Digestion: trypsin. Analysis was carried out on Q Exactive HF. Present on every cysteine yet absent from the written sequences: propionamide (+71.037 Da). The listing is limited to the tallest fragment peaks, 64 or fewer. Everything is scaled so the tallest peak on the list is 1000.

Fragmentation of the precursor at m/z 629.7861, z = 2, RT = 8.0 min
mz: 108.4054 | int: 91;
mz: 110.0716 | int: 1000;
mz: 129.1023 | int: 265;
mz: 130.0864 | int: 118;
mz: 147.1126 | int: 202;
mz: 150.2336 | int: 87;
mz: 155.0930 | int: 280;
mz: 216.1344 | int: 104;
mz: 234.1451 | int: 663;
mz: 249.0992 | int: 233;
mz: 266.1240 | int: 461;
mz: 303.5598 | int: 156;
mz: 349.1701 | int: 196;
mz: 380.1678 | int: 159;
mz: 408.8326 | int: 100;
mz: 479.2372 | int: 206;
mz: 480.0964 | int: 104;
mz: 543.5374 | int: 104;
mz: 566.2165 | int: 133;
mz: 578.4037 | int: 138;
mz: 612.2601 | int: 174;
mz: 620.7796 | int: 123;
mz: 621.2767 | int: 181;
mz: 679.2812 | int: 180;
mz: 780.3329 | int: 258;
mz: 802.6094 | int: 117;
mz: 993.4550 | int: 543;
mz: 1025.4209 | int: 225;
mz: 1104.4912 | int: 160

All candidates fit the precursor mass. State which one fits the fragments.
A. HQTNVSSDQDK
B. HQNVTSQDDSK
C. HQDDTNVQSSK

B, namely HQNVTSQDDSK. Matches (b and y ions) = 4 for A, 10 for B and 5 for C.

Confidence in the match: 99%
Fragment matches: 110.0716 -> immonium H; 234.1451 -> y2; 993.4550 -> y9; 266.1240 -> b2; 129.1023 -> y1-H2O; 780.3329 -> y7; 249.0992 -> b2-NH3; 1025.4209 -> b9; 479.2372 -> b4; 147.1126 -> y1; 349.1701 -> y3; 621.2767 -> prec-NH3²⁺; 679.2812 -> y6; 1104.4912 -> y10-NH3; 380.1678 -> b3; 620.7796 -> prec-H2O²⁺; 130.0864 -> y1-NH3; 216.1344 -> y2-H2O